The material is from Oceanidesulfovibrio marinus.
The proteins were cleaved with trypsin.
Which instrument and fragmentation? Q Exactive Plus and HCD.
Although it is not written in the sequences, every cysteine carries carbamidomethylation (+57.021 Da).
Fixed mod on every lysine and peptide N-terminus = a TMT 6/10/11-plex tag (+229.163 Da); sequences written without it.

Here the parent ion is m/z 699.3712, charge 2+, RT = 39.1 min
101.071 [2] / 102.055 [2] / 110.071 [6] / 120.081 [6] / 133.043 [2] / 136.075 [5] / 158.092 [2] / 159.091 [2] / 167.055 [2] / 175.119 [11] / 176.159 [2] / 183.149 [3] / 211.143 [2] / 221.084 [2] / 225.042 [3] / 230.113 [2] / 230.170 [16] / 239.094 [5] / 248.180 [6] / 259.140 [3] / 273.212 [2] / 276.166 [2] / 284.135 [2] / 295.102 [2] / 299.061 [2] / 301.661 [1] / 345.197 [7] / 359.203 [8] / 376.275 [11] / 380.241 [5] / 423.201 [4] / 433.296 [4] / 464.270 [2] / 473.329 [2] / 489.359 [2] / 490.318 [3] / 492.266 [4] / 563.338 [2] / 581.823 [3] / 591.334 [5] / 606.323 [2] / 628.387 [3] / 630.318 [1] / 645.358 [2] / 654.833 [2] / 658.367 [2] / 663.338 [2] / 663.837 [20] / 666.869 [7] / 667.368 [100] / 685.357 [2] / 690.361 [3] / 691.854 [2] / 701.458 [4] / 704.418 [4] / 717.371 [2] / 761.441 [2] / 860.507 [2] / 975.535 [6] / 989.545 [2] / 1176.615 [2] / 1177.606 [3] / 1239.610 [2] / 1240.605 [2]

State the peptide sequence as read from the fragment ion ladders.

The precursor appears at m/z 699.3712 with charge 2+; its neutral mass is 1396.728 Da.

y series from the C-terminal end, starting value H2O + H+ (19.018):
y1 175.119: +156.101 = R
y2 276.166: +101.047 = T
y3 423.201: +147.035 = M(+15.99)
Step from the final y ion to the whole peptide (MH+): 974.53 = a gap, left open

Reading from the N-terminal end, the b series starts at a proton (1.007):
b1 345.197: +344.190 = D with the terminal +229.16
b2 492.266: +147.069 = F
b3 591.334: +99.068 = V
b4 704.418: +113.084 = L/I
b5 761.441: +57.023 = G
b6 860.507: +99.066 = V
b7 975.535: +115.028 = D
Delta (MH+ - H2O - last b): 404.19 = a gap, left open

Match: DFVLGVDM[+15.9949]TR, calculated mass 1396.722 Da. The mass differences alone cannot distinguish L from I.

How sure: firm, 99%
Peaks accounted for: 667.368 -> parent-CH4SO++, 230.170 -> cleaved tag, 175.119 -> y1, 359.203 -> y3-CH4SO, 345.197 -> b1, 120.081 -> Imm-F, 975.535 -> b7, 591.334 -> b3, 423.201 -> y3, 704.418 -> b4, 492.266 -> b2, 690.361 -> parent-H2O++, 259.140 -> y2-NH3, 158.092 -> y1-NH3, 761.441 -> b5, 989.545 -> y9-CH4SO, 464.270 -> a2, 860.507 -> b6, 563.338 -> a3, 276.166 -> y2, 630.318 -> y6-CH4SO